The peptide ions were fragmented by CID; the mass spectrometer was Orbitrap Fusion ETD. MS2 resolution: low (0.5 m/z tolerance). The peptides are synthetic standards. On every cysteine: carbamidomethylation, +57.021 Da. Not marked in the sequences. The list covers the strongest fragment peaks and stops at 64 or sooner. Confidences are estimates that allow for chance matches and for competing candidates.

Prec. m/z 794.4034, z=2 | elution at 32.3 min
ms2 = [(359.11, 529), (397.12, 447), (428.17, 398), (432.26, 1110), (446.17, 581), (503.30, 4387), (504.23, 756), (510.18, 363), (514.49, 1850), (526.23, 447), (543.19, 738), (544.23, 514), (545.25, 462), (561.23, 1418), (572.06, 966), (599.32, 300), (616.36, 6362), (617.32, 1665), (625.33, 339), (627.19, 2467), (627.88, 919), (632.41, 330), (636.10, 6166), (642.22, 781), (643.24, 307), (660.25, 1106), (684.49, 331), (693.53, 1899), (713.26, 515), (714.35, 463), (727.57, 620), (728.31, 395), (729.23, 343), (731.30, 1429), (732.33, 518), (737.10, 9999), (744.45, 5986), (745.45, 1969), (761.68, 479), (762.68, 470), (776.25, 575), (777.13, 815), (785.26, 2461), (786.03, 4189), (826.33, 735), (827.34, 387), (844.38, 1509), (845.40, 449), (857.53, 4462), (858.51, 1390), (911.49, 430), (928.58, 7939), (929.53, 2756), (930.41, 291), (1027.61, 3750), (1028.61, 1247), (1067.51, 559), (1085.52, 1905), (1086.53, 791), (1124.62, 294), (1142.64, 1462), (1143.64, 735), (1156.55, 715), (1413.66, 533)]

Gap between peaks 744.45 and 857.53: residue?
The gap comes to 113.08. The residue that fits is leucine or isoleucine (L/I), residue mass 113.08.

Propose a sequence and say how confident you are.
DSDQDVALKLAQER (prob. 99%)

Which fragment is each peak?
y13²⁺ 737.10 | y8 928.58 | y5 616.36 | y11²⁺ 636.10 | y6 744.45 | y7 857.53 | y4 503.30 | y9 1027.61 | y8 isotope 929.53 | precursor-H2O²⁺ 785.26 | y6 isotope 745.45 | b10 1085.52 | y12²⁺ 693.53 | y9²⁺ 514.49 | y5 isotope 617.32 | b8 844.38 | y10 1142.64 | b7 731.30 | b5 561.23 | y7 isotope 858.51 | y9 isotope 1028.61 | y3 432.26 | b6 660.25 | y10²⁺ 572.06 | b10 isotope 1086.53 | b6-H2O 642.22 | y4 isotope 504.23 | b5-H2O 543.19 | b8-H2O 826.33 | y10 isotope 1143.64 | b11 1156.55 | b4 446.17 | b10-H2O 1067.51 | b13 1413.66 | b7 isotope 732.33 | b7-H2O 713.26 | b8 isotope 845.40 | y8-NH3 911.49 | b4-H2O 428.17 | a6 632.41 | y5-NH3 599.32 | y10-H2O 1124.62

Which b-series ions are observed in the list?
b4, b5, b6, b7, b8, b10, b11 and b13.

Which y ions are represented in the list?
y3, y4, y5, y6, y7, y8, y9, y10, y11, y12 and y13.